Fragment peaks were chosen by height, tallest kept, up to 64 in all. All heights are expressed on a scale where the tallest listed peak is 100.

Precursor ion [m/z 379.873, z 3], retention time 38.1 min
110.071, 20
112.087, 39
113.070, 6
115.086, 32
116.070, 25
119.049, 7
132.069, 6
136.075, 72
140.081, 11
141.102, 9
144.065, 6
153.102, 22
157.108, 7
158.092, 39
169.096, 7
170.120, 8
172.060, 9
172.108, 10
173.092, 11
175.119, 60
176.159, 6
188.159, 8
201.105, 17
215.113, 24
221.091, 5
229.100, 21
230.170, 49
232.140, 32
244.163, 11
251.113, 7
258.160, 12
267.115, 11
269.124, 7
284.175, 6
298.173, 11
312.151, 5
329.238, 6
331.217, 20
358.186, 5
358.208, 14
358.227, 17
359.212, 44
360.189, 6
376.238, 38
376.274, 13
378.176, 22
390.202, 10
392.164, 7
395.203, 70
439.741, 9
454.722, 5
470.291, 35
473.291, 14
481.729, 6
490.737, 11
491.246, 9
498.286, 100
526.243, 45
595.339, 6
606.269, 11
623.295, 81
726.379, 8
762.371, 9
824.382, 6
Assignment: [TMT6plex]-ERPMYGR (confidence 0.99)
Modifications: a TMT 6/10/11-plex tag on the N-terminus
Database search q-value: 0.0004
From protein: Emerin (EMD, P50402)
Residues: 151-157
Protein's organism: Homo sapiens
Neutral mass: 1136.597 Da
Order not shown by the fragments: none
Peak identities: 175.119: y1+ | 232.140: y2+ | 395.203: y3+ | 526.243: y4+ | 623.295: y5+ | 312.151: y5++ | 390.202: y6++ | 359.212: b1+ | 258.160: b2++ | 157.108: y1-H2O+ | 158.092: y1-NH3+ | 215.113: y2-NH3+ | 378.176: y3-NH3+ | 606.269: y5-NH3+ | 762.371: y6-NH3+ | 498.286: b2-NH3+ | 595.339: b3-NH3+ | 298.173: b3-NH3++ | 726.379: b4-NH3+ | 331.217: a1+ | 201.105: internal PM-CO | 221.091: internal YG | 229.100: internal PM | 392.164: internal PMY | 112.087: imm(R-NH3) | 136.075: imm(Y) | 230.170: cleaved tag

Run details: The sample originates from Homo sapiens. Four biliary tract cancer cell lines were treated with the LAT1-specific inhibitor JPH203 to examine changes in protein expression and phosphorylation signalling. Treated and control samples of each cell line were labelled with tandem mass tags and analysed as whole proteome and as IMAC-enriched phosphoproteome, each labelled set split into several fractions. Sample conditions: strain: KKU-213; material: biliary tract cancer cells; extract: whole proteome. Peptides were generated by digestion with trypsin. Tandem mass spectra were obtained on Q Exactive.